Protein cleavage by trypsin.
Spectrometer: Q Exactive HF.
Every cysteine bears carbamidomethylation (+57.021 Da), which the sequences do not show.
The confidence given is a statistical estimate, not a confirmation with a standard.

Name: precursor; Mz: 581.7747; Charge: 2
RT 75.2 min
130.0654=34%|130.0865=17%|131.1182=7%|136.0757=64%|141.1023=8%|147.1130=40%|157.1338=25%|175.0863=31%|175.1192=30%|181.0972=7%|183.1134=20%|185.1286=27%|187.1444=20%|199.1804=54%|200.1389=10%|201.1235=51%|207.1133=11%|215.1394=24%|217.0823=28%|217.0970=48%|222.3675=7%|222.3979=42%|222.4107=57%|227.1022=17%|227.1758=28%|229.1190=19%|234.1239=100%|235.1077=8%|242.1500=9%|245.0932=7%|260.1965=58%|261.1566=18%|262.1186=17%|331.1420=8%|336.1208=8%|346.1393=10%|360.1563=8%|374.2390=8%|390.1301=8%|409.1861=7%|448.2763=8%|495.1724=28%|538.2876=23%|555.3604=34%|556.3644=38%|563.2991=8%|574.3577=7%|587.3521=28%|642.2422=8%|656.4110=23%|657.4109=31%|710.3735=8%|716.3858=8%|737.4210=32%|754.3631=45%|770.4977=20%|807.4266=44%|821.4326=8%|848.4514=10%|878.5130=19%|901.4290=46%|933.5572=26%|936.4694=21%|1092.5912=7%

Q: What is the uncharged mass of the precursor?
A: (m/z − 1.00728) × 2 = 1161.535 Da.

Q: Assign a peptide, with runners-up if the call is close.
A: NFFSEYDIK (99%)

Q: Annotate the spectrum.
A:
- 130.0865: y1-NH3
- 136.0757: Imm-Y
- 147.1130: y1
- 234.1239: a2
- 245.0932: b2-NH3
- 260.1965: y2
- 262.1186: b2
- 409.1861: b3
- 495.1724: int(SEYD)
- 538.2876: y4
- 754.3631: y6
- 901.4290: y7

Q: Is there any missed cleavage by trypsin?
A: No site was missed.

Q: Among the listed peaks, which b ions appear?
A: b2 and b3.